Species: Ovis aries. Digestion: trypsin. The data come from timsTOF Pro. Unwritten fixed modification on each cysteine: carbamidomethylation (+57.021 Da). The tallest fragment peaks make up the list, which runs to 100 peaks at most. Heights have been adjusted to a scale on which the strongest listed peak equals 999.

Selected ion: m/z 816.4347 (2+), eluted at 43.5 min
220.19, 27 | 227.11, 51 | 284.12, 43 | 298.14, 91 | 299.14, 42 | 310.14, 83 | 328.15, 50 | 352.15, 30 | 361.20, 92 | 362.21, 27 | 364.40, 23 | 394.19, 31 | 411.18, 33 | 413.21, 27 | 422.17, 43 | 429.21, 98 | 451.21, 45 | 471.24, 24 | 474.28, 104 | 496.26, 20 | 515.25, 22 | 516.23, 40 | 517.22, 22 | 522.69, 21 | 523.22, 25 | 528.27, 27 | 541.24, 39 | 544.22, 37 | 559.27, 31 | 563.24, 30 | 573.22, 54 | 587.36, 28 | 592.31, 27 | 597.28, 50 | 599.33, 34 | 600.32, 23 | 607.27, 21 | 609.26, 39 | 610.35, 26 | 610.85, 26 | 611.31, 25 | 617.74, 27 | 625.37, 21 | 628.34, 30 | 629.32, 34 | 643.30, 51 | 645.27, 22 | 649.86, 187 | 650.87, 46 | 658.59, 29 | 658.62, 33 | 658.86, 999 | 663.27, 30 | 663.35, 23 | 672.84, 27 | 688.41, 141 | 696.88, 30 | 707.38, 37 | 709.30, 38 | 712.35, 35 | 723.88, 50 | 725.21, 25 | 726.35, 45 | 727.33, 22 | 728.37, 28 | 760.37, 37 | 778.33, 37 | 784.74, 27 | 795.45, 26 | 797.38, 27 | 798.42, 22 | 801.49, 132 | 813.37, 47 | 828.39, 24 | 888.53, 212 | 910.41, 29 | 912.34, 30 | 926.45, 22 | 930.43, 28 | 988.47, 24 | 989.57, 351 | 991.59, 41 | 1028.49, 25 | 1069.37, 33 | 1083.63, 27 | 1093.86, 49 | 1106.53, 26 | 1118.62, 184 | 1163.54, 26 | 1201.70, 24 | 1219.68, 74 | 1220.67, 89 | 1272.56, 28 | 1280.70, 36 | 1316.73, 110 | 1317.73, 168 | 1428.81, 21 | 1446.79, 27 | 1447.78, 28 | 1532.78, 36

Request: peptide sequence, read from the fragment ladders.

Neutral mass 1630.855 Da (precursor m/z 816.4347, 2+).

y series, reading in from the C-terminus, initial value water plus a proton (19.018):
y2 361.20: +342.18 = possibly R + W (order not shown)
y3 474.28: +113.08 = L/I
y4 587.36: +113.08 = L/I
y5 688.41: +101.05 = T
y6 801.49: +113.08 = L/I
y7 888.53: +87.04 = S
y8 989.57: +101.04 = T
y9 1118.62: +129.05 = E
y10 1219.68: +101.06 = T
y11 1316.73: +97.05 = P
From: last y ion; to: whole peptide (MH+); difference: 315.13 = possibly E + W (order not shown)

b ions in order from the N-terminus, measured from a proton (1.007):
b 413.21: +412.20 = a stretch that the mass alone does not identify
b 643.30: +230.09 = possibly E + T, or M + V (order not shown)

Combined: (315.13 Da)PTETSLTLL(342.18 Da). These steps give only the mass of each gap. L = Leu or Ile.

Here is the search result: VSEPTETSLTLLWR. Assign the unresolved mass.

The gap of 315.13 is VSE, calculated 315.143.
The gap of 342.18 is WR, calculated 342.180.
The peptide's calculated mass is 1630.857 Da.

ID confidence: high, 99%
Fragment ions: {"y2": 361.20, "y3": 474.28, "y4": 587.36, "y5": 688.41, "y6": 801.49, "y7": 888.53, "y8": 989.57, "y9": 1118.62, "y10": 1219.68, "y10^2+": 610.35, "y11": 1316.73, "y11^2+": 658.86, "y13": 1532.78, "b4": 413.21, "b6": 643.30, "y11-18^2+": 649.86, "b3-18": 298.14, "b8-18": 813.37, "b9-18": 926.45, "internal PTETS": 516.23, "y10^2+ M+1": 610.85, "y10 M+1": 1220.67, "y11 M+1": 1317.73}